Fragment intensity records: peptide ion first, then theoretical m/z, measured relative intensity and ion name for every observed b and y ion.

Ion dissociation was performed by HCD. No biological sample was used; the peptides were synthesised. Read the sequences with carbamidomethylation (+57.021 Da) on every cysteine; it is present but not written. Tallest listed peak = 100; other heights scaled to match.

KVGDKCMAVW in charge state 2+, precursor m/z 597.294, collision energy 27
-----
205.097  69 y1
228.171  9 b2
285.192  2 b3
304.166  31 y2
400.219  14 b4
410.196  3 b7++
445.715  33 b8++
495.249  100 b9++
528.314  6 b5
688.345  4 b6
794.369  4 y6
819.385  11 b7
890.422  49 b8
909.396  2 y7
966.417  26 y8
989.491  81 b9
1065.486  15 y9
-----

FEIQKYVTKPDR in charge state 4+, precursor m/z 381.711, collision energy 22
-----
175.119  6 y1
194.103  9 y3++
258.150  1 y4++
277.118  23 b2
290.146  2 y2
293.496  4 y7+++
308.674  7 y5++
336.194  4 y8+++
358.208  16 y6++
378.880  4 y9+++
379.882  1 b9+++
387.199  39 y3
390.202  3 b3
416.575  100 y10+++
439.740  19 y7++
459.589  54 y11+++
503.788  17 y8++
515.294  5 y4
518.261  2 b4
567.817  15 y9++
569.319  1 b9++
616.341  8 y5
646.356  1 b5
715.410  2 y6
809.419  1 b6
878.473  1 y7
908.488  1 b7
-----

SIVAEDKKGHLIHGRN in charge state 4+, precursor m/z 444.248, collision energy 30
-----
133.061  17 y1
201.123  20 b2
242.125  9 y4++
298.667  4 y5++
300.192  2 b3
346.183  9 y3
355.209  5 y6++
387.232  3 y10+++
425.574  7 y11+++
452.249  6 y8++
468.588  8 y12+++
483.242  29 y4
492.267  63 y13+++
516.297  9 y9++
525.290  100 y14+++
562.985  2 y15+++
580.344  7 y10++
596.326  14 y5
637.857  13 y11++
702.379  23 y12++
709.410  6 y6
737.897  22 y13++
903.491  3 y8
-----